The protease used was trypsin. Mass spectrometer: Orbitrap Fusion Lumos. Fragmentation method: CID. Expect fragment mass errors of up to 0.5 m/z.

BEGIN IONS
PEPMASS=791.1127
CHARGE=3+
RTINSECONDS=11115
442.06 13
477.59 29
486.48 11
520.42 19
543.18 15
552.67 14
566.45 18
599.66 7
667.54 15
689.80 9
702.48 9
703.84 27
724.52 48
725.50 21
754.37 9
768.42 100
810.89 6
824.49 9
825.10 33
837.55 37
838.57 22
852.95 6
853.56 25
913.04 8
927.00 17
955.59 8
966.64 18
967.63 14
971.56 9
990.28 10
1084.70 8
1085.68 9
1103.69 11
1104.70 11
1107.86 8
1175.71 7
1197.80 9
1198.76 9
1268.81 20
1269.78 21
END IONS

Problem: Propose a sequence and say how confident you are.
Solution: [TMT6plex]-AIC[Carbamidomethyl]AGPTALLAHEIGFGSK[TMT6plex]
How sure: 0.99

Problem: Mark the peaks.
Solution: y3 at 520.42 | y4 at 667.54 | y5 at 724.52 | y6 at 837.55 | y7 at 966.64 | y8 at 1103.69 | y8++ at 552.67 | b5 at 702.48 | b8 at 971.56 | b8++ at 486.48 | b9 at 1084.70 | b9++ at 543.18 | b10 at 1197.80 | b10++ at 599.66 | b11 at 1268.81 | b12++ at 703.84 | b13++ at 768.42 | b14++ at 824.49 | b15++ at 852.95 | y8-H2O at 1085.68 | y10-H2O at 1269.78 | y5 isotope at 725.50 | y6 isotope at 838.57 | y7 isotope at 967.63

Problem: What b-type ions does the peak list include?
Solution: b5, b8, b9, b10, b11, b12, b13, b14 and b15.

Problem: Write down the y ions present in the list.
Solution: y3, y4, y5, y6, y7 and y8.

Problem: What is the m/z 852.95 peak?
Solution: m/z 852.95 = b15++; the first 15 residues (AICAGPTALLAHEIG), charge 2+.

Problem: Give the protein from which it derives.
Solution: Parkinson disease protein 7 (PARK7, Q99497), residues 104 to 122.